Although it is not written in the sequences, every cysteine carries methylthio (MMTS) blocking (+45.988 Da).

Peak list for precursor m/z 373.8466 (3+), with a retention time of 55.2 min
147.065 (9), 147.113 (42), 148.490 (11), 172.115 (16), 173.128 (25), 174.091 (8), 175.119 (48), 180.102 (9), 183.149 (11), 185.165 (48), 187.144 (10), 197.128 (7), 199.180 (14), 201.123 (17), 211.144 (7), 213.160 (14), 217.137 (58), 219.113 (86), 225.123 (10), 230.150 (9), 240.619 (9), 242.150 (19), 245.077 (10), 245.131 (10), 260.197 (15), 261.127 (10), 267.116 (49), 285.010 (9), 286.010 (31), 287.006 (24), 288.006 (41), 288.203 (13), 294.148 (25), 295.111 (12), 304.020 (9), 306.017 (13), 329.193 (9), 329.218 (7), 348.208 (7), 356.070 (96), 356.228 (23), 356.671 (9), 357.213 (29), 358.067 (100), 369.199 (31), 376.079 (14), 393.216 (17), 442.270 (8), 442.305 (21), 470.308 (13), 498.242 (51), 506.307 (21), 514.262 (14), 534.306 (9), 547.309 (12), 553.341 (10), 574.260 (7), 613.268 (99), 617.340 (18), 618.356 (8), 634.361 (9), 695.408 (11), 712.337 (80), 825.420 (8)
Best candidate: YMIVDEGHR
Certainty: near certain, 99%
Elemental formula: C48H74N14O15S; Error: +0.1 ppm; Explained intensity: 26%; Bonds covered: 6 of 8; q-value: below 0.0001; Residues the ladder does not order: Y1-M2, G7-H8
Fragment matches:
175.12  y1
240.62  y4-H2O++
267.12  a2
295.11  b2
356.67  y6++
369.20  y3
498.24  y4
613.27  y5
712.34  y6
825.42  y7

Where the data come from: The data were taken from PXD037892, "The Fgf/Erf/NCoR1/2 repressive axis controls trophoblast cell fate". Organism of origin: Mus musculus. Digestion enzyme: trypsin. The experiment used HCD for fragmentation.